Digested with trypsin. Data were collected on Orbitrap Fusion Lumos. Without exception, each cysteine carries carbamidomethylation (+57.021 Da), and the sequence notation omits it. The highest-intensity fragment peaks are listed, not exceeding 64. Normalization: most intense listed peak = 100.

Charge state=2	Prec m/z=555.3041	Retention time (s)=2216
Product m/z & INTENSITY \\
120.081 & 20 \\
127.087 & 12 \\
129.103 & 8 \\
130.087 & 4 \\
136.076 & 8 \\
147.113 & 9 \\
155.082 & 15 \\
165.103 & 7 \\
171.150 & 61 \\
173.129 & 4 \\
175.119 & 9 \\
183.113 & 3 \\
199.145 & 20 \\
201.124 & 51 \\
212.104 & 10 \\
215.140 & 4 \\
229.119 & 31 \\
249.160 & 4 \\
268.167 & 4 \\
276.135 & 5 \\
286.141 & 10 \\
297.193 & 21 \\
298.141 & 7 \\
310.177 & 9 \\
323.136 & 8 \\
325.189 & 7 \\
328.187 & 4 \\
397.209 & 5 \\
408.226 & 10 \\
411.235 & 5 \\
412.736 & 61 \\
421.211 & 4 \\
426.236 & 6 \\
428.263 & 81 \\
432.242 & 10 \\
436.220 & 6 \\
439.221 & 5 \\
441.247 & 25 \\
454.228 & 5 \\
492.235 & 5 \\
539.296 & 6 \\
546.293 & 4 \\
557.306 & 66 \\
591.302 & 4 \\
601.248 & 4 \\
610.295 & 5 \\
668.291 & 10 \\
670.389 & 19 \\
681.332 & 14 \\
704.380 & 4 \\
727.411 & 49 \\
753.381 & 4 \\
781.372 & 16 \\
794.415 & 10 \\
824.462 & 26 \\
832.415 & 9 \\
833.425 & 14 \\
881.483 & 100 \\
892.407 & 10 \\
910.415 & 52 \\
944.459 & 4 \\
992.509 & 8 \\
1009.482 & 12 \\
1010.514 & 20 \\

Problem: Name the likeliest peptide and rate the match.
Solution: VEGPGIEPGVR, firm, 99%

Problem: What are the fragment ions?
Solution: 127.087 is GP-CO internal | 155.082 is GP internal | 175.119 is y1 | 201.124 is a2 | 212.104 is GPG internal | 229.119 is b2 | 268.167 is PGI internal | 286.141 is b3 | 325.189 is GPGI internal | 397.209 is PGIE internal | 411.235 is y4-NH3 | 412.736 is y8^2+ | 428.263 is y4 | 432.242 is y9-H2O^2+ | 441.247 is y9^2+ | 539.296 is y5-H2O | 546.293 is precursor-H2O^2+ | 557.306 is y5 | 670.389 is y6 | 727.411 is y7 | 824.462 is y8 | 881.483 is y9 | 992.509 is y10-H2O

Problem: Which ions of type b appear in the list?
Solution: b2 and b3.

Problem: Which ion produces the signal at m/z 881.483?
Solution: The identity of the m/z 881.483 peak is y9: the last 9 residues (GPGIEPGVR), charge 1+.

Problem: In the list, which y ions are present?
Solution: y1, y4, y5, y6, y7, y8 and y9.